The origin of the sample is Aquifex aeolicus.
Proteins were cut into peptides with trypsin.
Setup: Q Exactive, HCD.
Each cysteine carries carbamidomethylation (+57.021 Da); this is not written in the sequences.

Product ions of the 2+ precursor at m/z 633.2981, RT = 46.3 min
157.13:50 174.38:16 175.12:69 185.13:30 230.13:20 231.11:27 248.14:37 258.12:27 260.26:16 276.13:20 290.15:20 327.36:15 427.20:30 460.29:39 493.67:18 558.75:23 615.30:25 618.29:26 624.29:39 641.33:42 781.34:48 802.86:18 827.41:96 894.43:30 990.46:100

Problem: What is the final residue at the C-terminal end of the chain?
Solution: It is arginine (R).

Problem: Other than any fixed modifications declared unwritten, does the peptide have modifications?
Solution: No, nothing to report.

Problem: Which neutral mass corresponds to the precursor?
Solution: It is 1264.582 Da, since (m/z − 1.00728) × 2 gives that value.

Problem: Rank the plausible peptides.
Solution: QFYGETIHDR
Assignment confidence: 99%
Also possible: none

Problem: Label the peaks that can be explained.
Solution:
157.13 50 none
174.38 16 none
175.12 69 y1
185.13 30 none
230.13 20 none
231.11 27 none
248.14 37 a2
258.12 27 b2-H2O
260.26 16 none
276.13 20 b2
290.15 20 y2
327.36 15 none
427.20 30 y3
460.29 39 none
493.67 18 none
558.75 23 none
615.30 25 none
618.29 26 none
624.29 39 p-H2O 2+
641.33 42 y5
781.34 48 none
802.86 18 none
827.41 96 y7
894.43 30 none
990.46 100 y8